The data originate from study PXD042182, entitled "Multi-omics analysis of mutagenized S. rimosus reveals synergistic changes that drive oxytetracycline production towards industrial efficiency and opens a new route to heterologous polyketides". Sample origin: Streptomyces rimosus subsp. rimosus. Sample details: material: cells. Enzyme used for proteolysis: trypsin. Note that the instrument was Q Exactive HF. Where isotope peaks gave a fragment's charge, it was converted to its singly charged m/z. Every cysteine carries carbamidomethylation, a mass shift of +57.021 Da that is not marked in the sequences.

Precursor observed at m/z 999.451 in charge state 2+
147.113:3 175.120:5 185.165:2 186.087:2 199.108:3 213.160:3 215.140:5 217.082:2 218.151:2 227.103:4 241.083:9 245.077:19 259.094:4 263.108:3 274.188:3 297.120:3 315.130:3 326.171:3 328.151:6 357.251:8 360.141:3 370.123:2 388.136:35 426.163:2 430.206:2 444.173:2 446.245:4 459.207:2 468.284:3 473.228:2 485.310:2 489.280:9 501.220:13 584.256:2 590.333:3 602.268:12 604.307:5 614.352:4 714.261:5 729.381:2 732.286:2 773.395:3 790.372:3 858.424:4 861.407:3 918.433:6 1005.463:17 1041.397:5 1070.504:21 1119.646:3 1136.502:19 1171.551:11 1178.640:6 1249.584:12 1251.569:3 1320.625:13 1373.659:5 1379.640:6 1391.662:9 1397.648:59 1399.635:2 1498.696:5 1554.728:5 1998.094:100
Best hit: ENAEYAALMSGAADDGSAVR
Certainty: 0.99
Close rivals: n/a
Mods: none
Calculated monoisotopic mass: 1996.8796 Da
Backbone bonds with an ion: 14 of 19
From protein: Multidrug export ATP-binding/permease protein (SRIMR7_12035, A0ABY3YYT6)
Position in protein: 602-621
Species: Streptomyces rimosus
Neutral mass: 1996.887 Da
Order taken from the database: E1-A3, A13-D14, G16-A18
Peak labels:
mz,ion
175.120,y(1)
274.188,y(2)
297.120,b(3)-H2O
315.130,b(3)
426.163,b(4)-H2O
444.173,b(4)
489.280,y(5)
604.307,y(6)
732.286,b(7)-NH3
790.372,y(8)
861.407,y(9)
918.433,y(10)
1005.463,y(11)
1136.502,y(12)
1249.584,y(13)
1320.625,y(14)
1373.659,y(15)-H2O
1391.662,y(15)
1554.728,y(16)